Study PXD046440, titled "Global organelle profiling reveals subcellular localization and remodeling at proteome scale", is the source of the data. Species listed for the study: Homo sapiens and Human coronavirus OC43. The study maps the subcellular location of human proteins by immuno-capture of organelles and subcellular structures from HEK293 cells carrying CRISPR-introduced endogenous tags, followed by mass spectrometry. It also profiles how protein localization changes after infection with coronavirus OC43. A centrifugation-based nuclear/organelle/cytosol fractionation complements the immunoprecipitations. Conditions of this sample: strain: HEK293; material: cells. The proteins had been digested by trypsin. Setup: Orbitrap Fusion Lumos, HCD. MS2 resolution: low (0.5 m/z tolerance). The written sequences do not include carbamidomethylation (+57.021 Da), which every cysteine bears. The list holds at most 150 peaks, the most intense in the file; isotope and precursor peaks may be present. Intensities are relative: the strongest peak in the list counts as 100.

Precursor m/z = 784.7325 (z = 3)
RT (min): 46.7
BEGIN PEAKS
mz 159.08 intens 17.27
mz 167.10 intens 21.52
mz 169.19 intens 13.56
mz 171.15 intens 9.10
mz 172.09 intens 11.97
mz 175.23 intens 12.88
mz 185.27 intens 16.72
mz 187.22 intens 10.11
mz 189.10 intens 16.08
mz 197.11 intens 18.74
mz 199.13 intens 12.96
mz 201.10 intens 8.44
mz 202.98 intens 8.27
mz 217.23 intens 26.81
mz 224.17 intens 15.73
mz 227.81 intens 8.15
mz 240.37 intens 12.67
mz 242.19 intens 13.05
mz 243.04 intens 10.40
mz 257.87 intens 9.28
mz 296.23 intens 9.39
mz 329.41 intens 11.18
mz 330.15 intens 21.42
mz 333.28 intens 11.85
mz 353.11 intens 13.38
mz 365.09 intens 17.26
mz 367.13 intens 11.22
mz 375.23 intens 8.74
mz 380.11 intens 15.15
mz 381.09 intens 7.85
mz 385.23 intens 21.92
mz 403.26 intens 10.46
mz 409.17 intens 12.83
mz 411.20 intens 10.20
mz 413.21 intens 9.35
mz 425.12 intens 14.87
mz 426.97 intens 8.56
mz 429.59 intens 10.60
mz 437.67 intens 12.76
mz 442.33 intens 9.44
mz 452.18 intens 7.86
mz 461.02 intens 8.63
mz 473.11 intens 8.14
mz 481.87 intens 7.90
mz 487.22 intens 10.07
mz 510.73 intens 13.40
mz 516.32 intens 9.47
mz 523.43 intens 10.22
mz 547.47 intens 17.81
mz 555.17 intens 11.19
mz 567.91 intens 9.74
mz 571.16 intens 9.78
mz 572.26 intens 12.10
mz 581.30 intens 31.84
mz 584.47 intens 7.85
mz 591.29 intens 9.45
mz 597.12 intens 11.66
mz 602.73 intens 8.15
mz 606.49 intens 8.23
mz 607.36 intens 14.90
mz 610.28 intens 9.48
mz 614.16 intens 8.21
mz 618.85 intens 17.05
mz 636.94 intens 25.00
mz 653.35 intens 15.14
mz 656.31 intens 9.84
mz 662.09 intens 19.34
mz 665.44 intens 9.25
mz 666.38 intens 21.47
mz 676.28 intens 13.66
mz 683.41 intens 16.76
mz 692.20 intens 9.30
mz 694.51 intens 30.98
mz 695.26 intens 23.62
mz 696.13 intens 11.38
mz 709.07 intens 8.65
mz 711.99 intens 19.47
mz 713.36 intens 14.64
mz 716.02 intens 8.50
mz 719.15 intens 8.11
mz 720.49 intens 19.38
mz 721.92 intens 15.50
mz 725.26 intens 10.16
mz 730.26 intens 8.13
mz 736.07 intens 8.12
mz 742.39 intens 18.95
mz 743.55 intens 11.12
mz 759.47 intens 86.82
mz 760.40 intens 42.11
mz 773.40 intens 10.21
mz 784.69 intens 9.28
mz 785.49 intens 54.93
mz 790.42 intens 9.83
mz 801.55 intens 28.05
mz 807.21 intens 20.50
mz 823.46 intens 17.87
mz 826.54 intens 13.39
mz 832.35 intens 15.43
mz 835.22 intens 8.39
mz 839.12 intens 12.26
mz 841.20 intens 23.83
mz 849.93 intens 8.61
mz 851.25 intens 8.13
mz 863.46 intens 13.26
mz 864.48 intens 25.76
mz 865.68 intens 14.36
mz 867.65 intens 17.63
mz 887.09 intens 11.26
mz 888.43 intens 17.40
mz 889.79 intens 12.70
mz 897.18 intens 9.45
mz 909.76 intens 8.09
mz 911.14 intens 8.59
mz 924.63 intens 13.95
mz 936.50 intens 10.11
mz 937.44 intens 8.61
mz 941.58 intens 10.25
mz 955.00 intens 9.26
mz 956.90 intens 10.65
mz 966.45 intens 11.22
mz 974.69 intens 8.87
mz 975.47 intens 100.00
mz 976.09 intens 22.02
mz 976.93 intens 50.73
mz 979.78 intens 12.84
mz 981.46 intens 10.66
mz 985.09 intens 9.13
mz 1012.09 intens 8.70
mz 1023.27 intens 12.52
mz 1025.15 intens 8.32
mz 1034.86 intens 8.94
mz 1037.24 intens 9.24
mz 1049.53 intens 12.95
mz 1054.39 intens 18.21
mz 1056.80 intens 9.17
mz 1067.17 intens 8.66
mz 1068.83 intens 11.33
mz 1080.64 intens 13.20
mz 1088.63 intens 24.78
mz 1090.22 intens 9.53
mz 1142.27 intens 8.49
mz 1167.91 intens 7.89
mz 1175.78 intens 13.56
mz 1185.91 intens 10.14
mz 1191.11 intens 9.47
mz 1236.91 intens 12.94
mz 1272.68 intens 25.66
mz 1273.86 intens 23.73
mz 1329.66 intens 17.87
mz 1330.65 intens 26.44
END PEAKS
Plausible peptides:
  TDPPAVNGASLGPSISEPDLTSVK | 0.99
Modifications: none; Theoretical neutral mass: 2351.1856 Da; Explained intensity: 25%; Protein: Tyrosine-protein phosphatase non-receptor type 14 (PTPN14, Q15678); Observed mass: 2351.176 Da
Peak assignments:
- y9, 975.47
- y7, 759.47
- y7 M+1, 760.40
- b6, 581.30
- y12, 1272.68
- y12++, 636.94
- y10, 1088.63
- y12 M+1, 1273.86
- b7, 695.26
- y7-NH3, 742.39
- b9, 823.46
- y13, 1329.66
- y8, 888.43
- a2, 189.10
- y14++, 721.92
- b12, 1080.64
- b2-H2O, 199.13
- y3, 333.28
- b7 M+1, 696.13
- y7-NH3 M+1, 743.55
- b4, 411.20
- y13++, 665.44